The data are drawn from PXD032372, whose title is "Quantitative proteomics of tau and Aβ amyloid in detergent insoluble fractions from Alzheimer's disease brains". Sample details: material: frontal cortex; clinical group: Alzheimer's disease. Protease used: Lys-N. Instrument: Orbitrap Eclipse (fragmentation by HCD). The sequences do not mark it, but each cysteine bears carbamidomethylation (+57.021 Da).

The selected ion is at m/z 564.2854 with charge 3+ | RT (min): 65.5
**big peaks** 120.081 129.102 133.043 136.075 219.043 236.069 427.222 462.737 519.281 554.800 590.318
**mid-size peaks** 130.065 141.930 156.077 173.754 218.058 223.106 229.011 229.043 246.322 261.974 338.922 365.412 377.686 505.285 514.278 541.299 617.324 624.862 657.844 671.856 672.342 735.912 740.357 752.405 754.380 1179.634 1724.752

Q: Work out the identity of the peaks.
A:
m/z 236.069: y2 +CG
m/z 754.380: b7
m/z 377.686: b7^2+
m/z 427.222: b8^2+ +V
m/z 462.737: b9^2+ +A
m/z 519.281: b10^2+ +L
m/z 554.800: b11^2+ +A
m/z 1179.634: b12 +A
m/z 590.318: b12^2+
m/z 671.856: b13^2+ +Y
m/z 218.058: y2-H2O
m/z 133.043: imm(C(cam))
m/z 136.075: imm(Y)

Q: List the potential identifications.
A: KGVTACHVALAAYLCG (99%)

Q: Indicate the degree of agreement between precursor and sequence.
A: Taking 564.2850 as the calculated m/z, the error equals +0.8 ppm.

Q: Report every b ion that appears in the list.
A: b7, b8, b9, b10, b11, b12 and b13.

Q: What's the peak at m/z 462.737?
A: m/z 462.737 is b9^2+: the first 9 residues (KGVTACHVA), charge 2+.

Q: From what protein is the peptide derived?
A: Thiosulfate sulfurtransferase (TST, Q16762), residues 250 to 265.